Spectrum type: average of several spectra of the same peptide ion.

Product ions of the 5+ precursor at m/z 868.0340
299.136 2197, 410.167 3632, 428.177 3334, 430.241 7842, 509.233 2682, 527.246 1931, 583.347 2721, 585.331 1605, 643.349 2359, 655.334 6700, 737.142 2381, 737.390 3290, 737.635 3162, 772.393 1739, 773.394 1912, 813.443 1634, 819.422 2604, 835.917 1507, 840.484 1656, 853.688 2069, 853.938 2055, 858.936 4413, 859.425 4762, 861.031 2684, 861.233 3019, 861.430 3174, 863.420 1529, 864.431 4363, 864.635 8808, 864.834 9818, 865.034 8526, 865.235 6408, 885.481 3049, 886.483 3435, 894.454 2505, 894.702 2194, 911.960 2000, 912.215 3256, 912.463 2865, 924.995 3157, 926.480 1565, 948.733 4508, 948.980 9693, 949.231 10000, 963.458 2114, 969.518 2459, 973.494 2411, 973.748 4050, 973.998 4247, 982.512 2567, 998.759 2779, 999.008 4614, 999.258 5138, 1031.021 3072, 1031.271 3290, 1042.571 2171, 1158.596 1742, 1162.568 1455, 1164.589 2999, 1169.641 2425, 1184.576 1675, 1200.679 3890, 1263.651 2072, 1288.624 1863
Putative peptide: ESGATVFAYHVNDPERYGVVEFDKNGTAISLEEKPLEPK
Certainty: tentative
Not ruled out: none
Identified fragments: 583.35 is y5+, 840.48 is y7+ +EK, 969.52 is y8+ +E, 1169.64 is y10+ +SL, 585.33 is y10++, 813.44 is y15++, 982.51 is y26+++, 1162.57 is b11+, 926.48 is y17-NH3++, 428.18 is b5-H2O+, 527.25 is b6-H2O+, 864.43 is prec-H2O^5, 864.64 is prec-NH3^5, 864.83 is prec-NH3^5 13C, 865.03 is prec-NH3^5 13C2, 865.24 is prec-NH3^5 13C3

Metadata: Sample species: Escherichia coli. Tandem mass spectra were obtained by HCD.